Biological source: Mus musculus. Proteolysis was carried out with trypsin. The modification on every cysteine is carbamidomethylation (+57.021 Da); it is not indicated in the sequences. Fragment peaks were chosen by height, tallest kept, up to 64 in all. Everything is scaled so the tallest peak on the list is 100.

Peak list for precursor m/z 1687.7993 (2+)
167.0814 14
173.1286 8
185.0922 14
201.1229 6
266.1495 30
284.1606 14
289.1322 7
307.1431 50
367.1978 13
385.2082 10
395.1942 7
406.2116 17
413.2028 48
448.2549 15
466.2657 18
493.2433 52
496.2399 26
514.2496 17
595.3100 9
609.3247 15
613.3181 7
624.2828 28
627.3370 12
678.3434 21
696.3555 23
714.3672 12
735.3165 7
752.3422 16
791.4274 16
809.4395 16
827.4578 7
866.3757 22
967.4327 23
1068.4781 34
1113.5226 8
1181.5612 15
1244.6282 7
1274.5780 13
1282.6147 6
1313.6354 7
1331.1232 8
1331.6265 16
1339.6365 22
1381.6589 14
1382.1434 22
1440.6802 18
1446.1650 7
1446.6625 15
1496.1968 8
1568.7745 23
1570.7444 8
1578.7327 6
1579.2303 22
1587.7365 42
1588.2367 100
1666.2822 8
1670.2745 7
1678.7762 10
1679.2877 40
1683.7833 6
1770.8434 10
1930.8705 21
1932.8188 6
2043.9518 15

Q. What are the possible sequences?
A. SLPSVETLGCTSVICSDKTGTLTTNQMSVCK, probability 99%

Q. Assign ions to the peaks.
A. 307.14 -> y_2 +CK; 406.21 -> y_3 +V; 493.24 -> y_4 +S; 624.28 -> y_5 +M; 752.34 -> y_6 +Q; 866.38 -> y_7 +N; 967.43 -> y_8 +T; 1068.48 -> y_9 +T; 1181.56 -> y_10 +L; 1282.61 -> y_11 +T; 1339.64 -> y_12 +G; 1440.68 -> y_13 +T; 1568.77 -> y_14 +K; 1770.84 -> y_16 +SD; 1930.87 -> y_17 +C; 2043.95 -> y_18 +I; 1274.58 -> y_23++; 1331.12 -> y_24++ +L; 1446.17 -> y_26++ +ET; 1587.74 -> y_29++ +PSV; 201.12 -> b_2 +SL; 385.21 -> b_4 +PS; 613.32 -> b_6 +VE; 714.37 -> b_7 +T; 827.46 -> b_8 +L; 289.13 -> y_2-H2O; 735.32 -> y_6-NH3; 1578.73 -> y_29-H2O++; 1579.23 -> y_29-NH3++; 367.20 -> b_4-H2O; 466.27 -> b_5-H2O; 595.31 -> b_6-H2O; 696.36 -> b_7-H2O; 809.44 -> b_8-H2O; 1313.64 -> b_13-H2O; 173.13 -> a_2; 1679.29 -> parent-NH3++; 167.08 -> int(PS-H2O); 185.09 -> int(PS); 266.15 -> int(PSV-H2O); 284.16 -> int(PSV); 413.20 -> int(PSVE); 514.25 -> int(PSVET); 627.34 -> int(PSVETL); 1331.63 -> y_24++ isotope; 1446.66 -> y_26++ isotope; 1588.24 -> y_29++ isotope